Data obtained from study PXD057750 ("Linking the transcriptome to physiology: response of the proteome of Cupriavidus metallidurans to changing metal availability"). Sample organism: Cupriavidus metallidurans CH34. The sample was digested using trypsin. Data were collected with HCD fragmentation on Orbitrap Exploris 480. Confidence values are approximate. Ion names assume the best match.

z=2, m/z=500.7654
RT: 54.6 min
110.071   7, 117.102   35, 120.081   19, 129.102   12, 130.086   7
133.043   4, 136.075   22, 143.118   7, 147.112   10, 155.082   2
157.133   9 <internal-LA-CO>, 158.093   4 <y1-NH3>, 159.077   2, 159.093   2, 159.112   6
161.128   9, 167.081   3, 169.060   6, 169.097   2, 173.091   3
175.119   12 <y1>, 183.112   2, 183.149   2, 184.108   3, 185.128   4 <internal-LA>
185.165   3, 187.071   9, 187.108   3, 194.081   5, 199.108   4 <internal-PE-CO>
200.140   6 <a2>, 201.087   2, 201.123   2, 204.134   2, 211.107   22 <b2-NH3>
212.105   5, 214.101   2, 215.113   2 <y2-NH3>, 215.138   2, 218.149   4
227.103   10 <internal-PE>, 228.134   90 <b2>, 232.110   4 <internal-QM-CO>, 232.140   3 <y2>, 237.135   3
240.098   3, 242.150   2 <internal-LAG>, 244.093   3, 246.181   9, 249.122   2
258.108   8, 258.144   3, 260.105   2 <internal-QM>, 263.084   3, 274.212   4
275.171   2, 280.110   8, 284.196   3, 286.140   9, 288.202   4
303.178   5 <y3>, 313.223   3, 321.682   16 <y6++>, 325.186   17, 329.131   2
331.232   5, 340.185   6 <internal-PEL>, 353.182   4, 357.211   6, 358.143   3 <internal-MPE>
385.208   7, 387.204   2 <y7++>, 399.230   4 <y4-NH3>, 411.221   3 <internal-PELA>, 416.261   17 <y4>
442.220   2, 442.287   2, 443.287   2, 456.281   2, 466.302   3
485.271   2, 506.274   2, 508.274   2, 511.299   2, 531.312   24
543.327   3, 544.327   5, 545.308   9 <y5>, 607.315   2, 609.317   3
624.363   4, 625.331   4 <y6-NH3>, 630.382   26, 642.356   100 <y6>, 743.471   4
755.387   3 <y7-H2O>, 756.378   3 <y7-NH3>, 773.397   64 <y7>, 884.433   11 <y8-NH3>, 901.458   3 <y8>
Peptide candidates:
1) VQMPELAGR (almost certain, 99%)
Modified residues: none
Theoretical neutral mass: 999.5172 Da
Explained intensity: 51%
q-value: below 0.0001
Source protein: Tryptophan synthase beta chain (trpB, Q1LKI2)
Taxon: Cupriavidus metallidurans
Measured neutral mass: 999.516 Da
Order not fixed by the main ion series: none